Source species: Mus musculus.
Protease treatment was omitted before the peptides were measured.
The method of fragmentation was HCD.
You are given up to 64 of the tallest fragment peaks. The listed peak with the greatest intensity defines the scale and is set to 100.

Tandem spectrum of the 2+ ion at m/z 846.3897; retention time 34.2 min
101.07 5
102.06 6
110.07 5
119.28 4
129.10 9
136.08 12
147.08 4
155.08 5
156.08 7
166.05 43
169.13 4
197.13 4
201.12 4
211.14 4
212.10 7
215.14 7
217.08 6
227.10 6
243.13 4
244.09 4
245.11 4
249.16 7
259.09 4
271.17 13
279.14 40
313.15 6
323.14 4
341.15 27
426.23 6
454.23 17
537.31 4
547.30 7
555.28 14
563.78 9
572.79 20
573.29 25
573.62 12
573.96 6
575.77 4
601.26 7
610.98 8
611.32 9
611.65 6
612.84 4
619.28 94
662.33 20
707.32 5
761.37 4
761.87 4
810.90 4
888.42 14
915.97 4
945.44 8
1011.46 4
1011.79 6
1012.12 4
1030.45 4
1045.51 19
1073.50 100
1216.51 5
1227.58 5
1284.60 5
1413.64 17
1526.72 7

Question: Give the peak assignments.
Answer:
- 101.07: Imm-Q
- 102.06: Imm-E
- 136.08: Imm-Y
- 155.08: PG internal
- 166.05: y_1
- 212.10: PGG internal
- 215.14: y_2-CH4SO
- 227.10: PE internal
- 243.13: EL internal
- 244.09: GGE internal
- 249.16: a_2
- 279.14: y_2
- 341.15: PGGE internal
- 454.23: PGGEL internal
- 547.30: b_4
- 555.28: y_6-CH4SO
- 601.26: y_6-H2O
- 619.28: y_6
- 662.33: b_5
- 707.32: b_13 2+
- 888.42: b_7
- 945.44: b_8
- 1030.45: y_10
- 1045.51: a_9
- 1073.50: b_9
- 1227.58: b_11
- 1284.60: b_12
- 1413.64: b_13
- 1526.72: b_14

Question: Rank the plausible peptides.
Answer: YLNRDPEGQPGGELM(ox) [confident, 99%]

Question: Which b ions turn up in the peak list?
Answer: b4, b5, b7, b8, b9, b11, b12, b13 and b14.

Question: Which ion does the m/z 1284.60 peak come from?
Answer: The signal at m/z 1284.60 corresponds to b_12, namely the first 12 residues (YLNRDPEGQPGG), charge 1+.

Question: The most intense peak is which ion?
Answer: For m/z 1073.50, the assignment is b_9: the first 9 residues (YLNRDPEGQ), charge 1+.